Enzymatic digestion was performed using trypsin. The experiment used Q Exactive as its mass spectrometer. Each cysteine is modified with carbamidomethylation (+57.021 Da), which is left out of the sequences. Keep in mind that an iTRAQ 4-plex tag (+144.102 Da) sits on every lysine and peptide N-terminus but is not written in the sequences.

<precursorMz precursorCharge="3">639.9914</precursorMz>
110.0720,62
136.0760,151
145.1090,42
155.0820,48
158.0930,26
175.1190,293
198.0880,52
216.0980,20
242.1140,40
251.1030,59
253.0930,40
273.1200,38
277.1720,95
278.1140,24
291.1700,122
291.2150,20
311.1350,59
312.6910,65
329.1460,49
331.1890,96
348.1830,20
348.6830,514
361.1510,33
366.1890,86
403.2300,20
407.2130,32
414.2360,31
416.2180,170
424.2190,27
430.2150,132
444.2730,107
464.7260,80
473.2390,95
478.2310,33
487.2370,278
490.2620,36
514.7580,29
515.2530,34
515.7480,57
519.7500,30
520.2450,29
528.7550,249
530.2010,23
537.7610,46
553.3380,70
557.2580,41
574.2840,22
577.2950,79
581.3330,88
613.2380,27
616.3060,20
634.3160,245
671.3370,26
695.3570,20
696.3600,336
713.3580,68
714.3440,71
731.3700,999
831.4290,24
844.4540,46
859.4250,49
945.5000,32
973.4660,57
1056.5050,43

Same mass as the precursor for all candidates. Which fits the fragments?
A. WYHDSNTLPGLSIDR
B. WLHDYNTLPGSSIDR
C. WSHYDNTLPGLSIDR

Option B.

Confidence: almost certain, 99%
Explained peaks: 175.1190 y1, 403.2300 y3, 490.2620 y4, 577.2950 y5, 634.3160 y6, 731.3700 y7, 366.1890 y7(2+), 844.4540 y8, 945.5000 y9, 331.1890 b1, 444.2730 b2, 581.3330 b3, 291.1700 b3(2+), 696.3600 b4, 348.6830 b4(2+), 859.4250 b5, 430.2150 b5(2+), 973.4660 b6, 487.2370 b6(2+), 537.7610 b7(2+), 671.3370 b10(2+), 158.0930 y1-NH3, 273.1200 y2-NH3, 473.2390 y4-NH3, 616.3060 y6-H2O, 713.3580 y7-H2O, 714.3440 y7-NH3, 478.2310 b6-H2O(2+), 1056.5050 b7-H2O, 528.7550 b7-H2O(2+), 553.3380 a3, 831.4290 a5, 155.0820 int PG, 198.0880 int NT-H2O, 216.0980 int NT, 242.1140 int PGS, 253.0930 int HD, 278.1140 int YN, 329.1460 int PGSS, 530.2010 int HDYN, 557.2580 int PGSSID, 110.0720 Imm-H, 136.0760 Imm-Y, 145.1090 whole tag